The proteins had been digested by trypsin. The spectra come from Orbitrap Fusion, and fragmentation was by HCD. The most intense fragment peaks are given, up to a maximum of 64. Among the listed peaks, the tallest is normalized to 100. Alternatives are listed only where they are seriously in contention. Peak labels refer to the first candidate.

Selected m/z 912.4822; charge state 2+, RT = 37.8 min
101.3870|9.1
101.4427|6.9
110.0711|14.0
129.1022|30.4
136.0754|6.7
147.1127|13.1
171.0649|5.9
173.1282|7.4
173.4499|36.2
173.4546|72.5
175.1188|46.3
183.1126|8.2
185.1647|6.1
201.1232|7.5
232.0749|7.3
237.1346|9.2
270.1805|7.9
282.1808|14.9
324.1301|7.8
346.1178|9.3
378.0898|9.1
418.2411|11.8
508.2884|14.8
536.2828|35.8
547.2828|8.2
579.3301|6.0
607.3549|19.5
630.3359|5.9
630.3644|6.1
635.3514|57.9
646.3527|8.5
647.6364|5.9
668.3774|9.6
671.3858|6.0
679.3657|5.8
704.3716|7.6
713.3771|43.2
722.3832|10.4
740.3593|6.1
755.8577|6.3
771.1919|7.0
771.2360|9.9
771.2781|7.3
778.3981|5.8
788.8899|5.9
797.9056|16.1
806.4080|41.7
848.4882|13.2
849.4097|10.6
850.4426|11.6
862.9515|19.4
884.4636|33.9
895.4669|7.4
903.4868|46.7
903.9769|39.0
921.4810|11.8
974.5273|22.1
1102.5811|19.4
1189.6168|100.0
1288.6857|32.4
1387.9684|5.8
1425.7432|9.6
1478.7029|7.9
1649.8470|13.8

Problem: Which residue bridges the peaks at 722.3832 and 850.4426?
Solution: Between the peaks lies a gap of 128.0594, matching glutamine (Q), for which the residue mass is 128.0586.

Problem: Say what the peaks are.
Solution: y1 +R 175.1188; y3 +KD 418.2411; y4 +E 547.2828; y5 +V 646.3527; y8 +GSL 903.4868; y9 +A 974.5273; y10 +Q 1102.5811; y11 +S 1189.6168; y12 +V 1288.6857; y13 +H 1425.7432; y13^2 713.3771; y15^2 +GE 806.4080; y16^2 +L 862.9515; b3 +VLG 270.1805; b5 +EH 536.2828; b6 +V 635.3514; b7 +S 722.3832; b8 +Q 850.4426; b9 +A 921.4810; b16 1649.8470; b7-H2O 704.3716; b13-H2O^2 630.3359; a2 185.1647; a5 508.2884; a6 607.3549; prec-NH3^2 903.9769; SL-CO internal 173.1282; SL-H2O internal 183.1126; SL internal 201.1232; HV internal 237.1346; GEH internal 324.1301; imm. H 110.0711

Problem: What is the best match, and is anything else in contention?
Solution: {"VLGEHVSQAGSLVEKDR": 0.99}

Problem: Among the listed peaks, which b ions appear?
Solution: b3, b5, b6, b7, b8, b9 and b16.